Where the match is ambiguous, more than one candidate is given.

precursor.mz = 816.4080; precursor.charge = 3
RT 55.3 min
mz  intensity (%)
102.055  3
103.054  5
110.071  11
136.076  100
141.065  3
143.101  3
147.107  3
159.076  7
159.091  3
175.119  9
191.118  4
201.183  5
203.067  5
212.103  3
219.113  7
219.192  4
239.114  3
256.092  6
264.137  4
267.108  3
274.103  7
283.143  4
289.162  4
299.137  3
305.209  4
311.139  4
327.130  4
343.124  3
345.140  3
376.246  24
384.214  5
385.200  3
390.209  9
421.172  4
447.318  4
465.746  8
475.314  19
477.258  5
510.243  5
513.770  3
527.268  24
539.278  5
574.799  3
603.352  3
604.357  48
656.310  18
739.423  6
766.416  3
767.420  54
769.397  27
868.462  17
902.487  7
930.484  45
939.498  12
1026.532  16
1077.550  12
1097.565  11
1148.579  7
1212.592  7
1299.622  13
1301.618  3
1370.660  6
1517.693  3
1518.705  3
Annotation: immonium E (102.06), immonium H (110.07), immonium Y (136.08), internal AS-18 (141.07), internal AS (159.08), y1 (175.12), internal FA-28 (191.12), internal SD (203.07), internal FA (219.11), internal HT (239.11), internal ASD-18 (256.09), y4(2+) (264.14), internal EH (267.11), internal ASD (274.10), internal YF-28 (283.14), y2 (289.16), internal YY-28 (299.14), cleaved tag (305.21), internal YF (311.14), internal YY (327.13), internal ASDA (345.14), b1 (376.25), y6(2+) (385.20), y3 (390.21), internal FASD (421.17), a2 (447.32), b2 (475.31), y4-17 (510.24), y9(2+) (513.77), y4 (527.27), b3 (604.36), y5 (656.31), a4 (739.42), b4 (767.42), y6 (769.40), y7 (868.46), a5 (902.49), b5 (930.48), y8 (939.50), y9 (1026.53), b6 (1077.55), y10 (1097.57), b7 (1148.58), y11 (1212.59), y12 (1299.62), y13 (1370.66)
Assignment: (itraq8)-AVEYYFASDASAVIEHTNR
Estimated confidence: 0.99
Competing matches: none found
Modified residues: an iTRAQ 8-plex tag on the N-terminus
Elemental formula: C102[13C]7H163N28[15N]O35
Error: -2.0 ppm
Explained intensity: 89%
Bond coverage: 18 of 18
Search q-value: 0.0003
Neutral mass: 2446.202 Da
Order not fixed by the main ion series: none

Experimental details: Proteolysis was carried out with trypsin. Measurements were performed with Q Exactive as the instrument.